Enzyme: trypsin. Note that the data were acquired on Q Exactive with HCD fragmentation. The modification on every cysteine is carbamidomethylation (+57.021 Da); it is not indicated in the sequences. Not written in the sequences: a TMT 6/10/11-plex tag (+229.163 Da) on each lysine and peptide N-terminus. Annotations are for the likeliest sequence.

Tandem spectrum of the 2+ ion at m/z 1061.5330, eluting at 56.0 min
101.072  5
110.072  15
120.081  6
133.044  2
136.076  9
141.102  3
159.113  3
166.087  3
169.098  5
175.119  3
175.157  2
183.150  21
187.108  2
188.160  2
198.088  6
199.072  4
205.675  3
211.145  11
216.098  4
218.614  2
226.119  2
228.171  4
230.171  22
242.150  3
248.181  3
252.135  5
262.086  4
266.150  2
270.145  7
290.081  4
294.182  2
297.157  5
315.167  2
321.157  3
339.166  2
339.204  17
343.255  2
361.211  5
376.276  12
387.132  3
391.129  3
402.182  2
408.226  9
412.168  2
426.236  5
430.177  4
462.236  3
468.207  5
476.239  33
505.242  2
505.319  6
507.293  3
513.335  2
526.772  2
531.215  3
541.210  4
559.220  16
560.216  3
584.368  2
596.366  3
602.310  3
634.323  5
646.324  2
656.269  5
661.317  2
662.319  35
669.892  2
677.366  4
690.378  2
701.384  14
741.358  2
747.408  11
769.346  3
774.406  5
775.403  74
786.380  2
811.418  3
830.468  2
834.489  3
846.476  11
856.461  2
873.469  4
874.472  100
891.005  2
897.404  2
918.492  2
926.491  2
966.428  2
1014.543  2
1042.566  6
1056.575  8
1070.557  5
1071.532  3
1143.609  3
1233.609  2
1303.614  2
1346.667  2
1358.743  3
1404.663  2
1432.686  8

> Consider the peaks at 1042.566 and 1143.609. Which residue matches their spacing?
The residue mass of threonine (T) is 101.048, which matches the gap of 101.043.

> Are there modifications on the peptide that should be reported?
No modifications to list.

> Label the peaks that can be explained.
166.087: y1 | 690.378: y6 | 361.211: b1 | 476.239: b2 | 662.319: b3 | 775.403: b4 | 874.472: b5 | 1042.566: b7 | 1143.609: b8 | 1432.686: b10 | 462.236: y4-H2O | 856.461: b5-H2O | 634.323: a3 | 747.408: a4 | 846.476: a5 | 141.102: internal-PA-CO | 159.113: internal-SV-CO | 169.098: internal-PA | 183.150: internal-PI-CO | 187.108: internal-SV | 198.088: internal-QS-H2O | 211.145: internal-PI | 216.098: internal-QS | 242.150: internal-IQ | 252.135: internal-PAT-H2O | 262.086: internal-TC | 270.145: internal-PAT | 290.081: internal-CE | 297.157: internal-QSV-H2O | 315.167: internal-QSV | 339.204: internal-PIQ | 387.132: internal-CEP | 391.129: internal-TCE | 426.236: internal-PIQS | 430.177: internal-PATC | 559.220: internal-PATCE | 656.269: internal-PATCEP | 101.072: immonium Q | 120.081: immonium F | 133.044: immonium C(cam) | 230.171: cleaved tag

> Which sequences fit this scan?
{"MDWLVPATCEPIQSVF": 0.99}

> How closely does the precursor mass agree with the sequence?
The mass error is +1.7 ppm, as the calculated m/z is 1061.5312.

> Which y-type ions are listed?
y1 and y6.

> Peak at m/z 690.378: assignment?
Peak at m/z 690.378, assigned y6: the last 6 residues (PIQSVF), charge 1+.

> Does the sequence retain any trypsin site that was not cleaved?
There are none.